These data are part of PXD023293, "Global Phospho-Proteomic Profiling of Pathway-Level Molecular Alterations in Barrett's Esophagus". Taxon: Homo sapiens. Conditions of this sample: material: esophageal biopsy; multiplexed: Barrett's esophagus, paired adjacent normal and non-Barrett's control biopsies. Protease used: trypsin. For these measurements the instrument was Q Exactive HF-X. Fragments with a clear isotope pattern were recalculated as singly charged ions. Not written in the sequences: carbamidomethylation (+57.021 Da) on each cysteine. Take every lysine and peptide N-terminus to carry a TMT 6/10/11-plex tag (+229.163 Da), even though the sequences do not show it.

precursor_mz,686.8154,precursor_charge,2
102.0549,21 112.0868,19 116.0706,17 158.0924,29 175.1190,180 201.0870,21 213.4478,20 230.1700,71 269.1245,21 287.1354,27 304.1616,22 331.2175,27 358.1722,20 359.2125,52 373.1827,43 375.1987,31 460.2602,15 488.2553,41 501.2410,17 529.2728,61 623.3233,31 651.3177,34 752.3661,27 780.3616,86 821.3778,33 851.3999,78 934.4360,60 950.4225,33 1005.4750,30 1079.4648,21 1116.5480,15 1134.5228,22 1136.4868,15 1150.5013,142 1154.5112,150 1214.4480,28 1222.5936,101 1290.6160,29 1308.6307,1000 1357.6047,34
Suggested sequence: EQ[Deamidated]YEAM[Oxidation]AER (99%)
PTMs: deamidation on Q2 and oxidation on M6
Elemental formula: C54[13C]4H90N13[15N]O22S
Calculated mass: 1371.6179 Da
Precursor error: -1.2 ppm
Explained intensity: 39%
Bond coverage: 8 of 8
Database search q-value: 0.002
From protein: Keratin, type I cytoskeletal 13 (KRT13, P13646)
Location: 279-287
Organism: Homo sapiens
Annotation: y1 at 175.1190; b4 at 780.3616; b5 at 851.3999; intact tag at 230.1700; y5-CH4SO at 529.2728; b6-CH4SO at 934.4360; b1 at 359.2125; b2 at 488.2553; b3 at 651.3177; y7-CH4SO at 821.3778; y8-CH4SO at 950.4225; a3 at 623.3233; y3 at 375.1987; b7-CH4SO at 1005.4750; y1-NH3 at 158.0924; a4 at 752.3661; y2-NH3 at 287.1354; a1 at 331.2175; b8-CH4SO at 1134.5228; y2 at 304.1616; imm(E) at 102.0549; y3-NH3 at 358.1722; imm(R-NH3) at 112.0868; a2 at 460.2602